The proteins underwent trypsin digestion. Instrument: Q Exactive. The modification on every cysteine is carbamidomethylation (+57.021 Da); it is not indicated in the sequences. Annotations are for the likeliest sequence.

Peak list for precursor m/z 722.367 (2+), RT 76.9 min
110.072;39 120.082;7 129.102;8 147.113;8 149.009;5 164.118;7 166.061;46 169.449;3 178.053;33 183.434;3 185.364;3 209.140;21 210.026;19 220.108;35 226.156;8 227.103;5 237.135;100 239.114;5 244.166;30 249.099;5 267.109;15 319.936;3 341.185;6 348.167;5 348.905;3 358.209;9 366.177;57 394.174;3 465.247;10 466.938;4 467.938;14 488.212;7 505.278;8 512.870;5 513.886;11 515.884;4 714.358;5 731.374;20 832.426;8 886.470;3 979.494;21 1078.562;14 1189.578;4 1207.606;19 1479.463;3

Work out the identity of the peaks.
147.113 (y1+ +K) | 244.166 (y2+ +P) | 358.209 (y3+ +N) | 505.278 (y4+ +F) | 731.374 (y6+ +PE) | 832.426 (y7+ +T) | 979.494 (y8+ +F) | 1078.562 (y9+ +V) | 1207.606 (y10+ +E) | 237.135 (b2+ +VH) | 366.177 (b3+ +E) | 465.247 (b4+ +V) | 129.102 (y1-H2O+) | 226.156 (y2-H2O+) | 341.185 (y3-NH3+) | 1189.578 (y10-H2O+) | 348.167 (b3-H2O+) | 209.140 (a2+) | 227.103 (int(PE)) | 239.114 (int(HE-CO)) | 249.099 (int(HE-H2O)) | 267.109 (int(HE)) | 488.212 (int(PEFN)) | 110.072 (immonium H) | 120.082 (immonium F)

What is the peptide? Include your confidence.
{"VHEVFTPEFNPK": "firm"}

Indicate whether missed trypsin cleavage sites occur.
Zero missed sites.

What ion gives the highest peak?
Peak m/z 237.135 -> b2+: the first 2 residues (VH), charge 1+.

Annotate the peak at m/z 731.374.
The ion y6+ accounts for m/z 731.374: the last 6 residues (PEFNPK), charge 1+.

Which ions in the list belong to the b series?
b2, b3 and b4.